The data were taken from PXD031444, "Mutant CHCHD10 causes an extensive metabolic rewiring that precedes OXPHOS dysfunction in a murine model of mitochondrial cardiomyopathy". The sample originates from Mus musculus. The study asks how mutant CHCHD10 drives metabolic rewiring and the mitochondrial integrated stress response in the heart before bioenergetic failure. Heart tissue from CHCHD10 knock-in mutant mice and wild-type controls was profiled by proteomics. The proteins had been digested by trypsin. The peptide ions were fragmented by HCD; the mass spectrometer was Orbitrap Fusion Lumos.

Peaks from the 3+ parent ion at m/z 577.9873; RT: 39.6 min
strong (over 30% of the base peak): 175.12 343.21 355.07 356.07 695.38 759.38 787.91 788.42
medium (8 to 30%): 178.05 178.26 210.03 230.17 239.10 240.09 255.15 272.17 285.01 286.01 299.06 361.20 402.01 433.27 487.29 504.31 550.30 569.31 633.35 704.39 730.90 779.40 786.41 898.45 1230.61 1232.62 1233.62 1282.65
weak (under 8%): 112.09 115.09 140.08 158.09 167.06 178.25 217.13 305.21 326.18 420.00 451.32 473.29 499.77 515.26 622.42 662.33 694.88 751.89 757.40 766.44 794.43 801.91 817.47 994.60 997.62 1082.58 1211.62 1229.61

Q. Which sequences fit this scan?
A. (+304.21)-QAEALRPFGDAPR
Confidence: very high

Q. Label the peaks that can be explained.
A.
  175.12 y1 +R
  272.17 y2 +P
  343.21 y3 +A
  515.26 y5 +GD
  662.33 y6 +F
  759.38 y7 +P
  550.30 y10^2 +ALR
  433.27 b1 +(+304.21)-Q
  504.31 b2 +A
  633.35 b3 +E
  704.39 b4 +A
  817.47 b5 +L
  487.29 b6^2 +R
  695.38 b10^2
  730.90 b11^2 +A
  158.09 y1-NH3
  255.15 y2-NH3
  326.18 y3-NH3
  898.45 y8-NH3
  1082.58 y10-NH3
  1211.62 y11-NH3
  1282.65 y12-NH3
  112.09 imm R-NH3
  305.21 cleaved tag

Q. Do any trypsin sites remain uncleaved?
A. None.

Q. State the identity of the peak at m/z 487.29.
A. The m/z 487.29 peak is b6^2, meaning the first 6 residues (QAEALR), charge 2+.

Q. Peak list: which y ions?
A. y1, y2, y3, y5, y6, y7 and y10.

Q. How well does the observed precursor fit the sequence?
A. Calculation gives m/z 577.9869, hence an error of +0.7 ppm.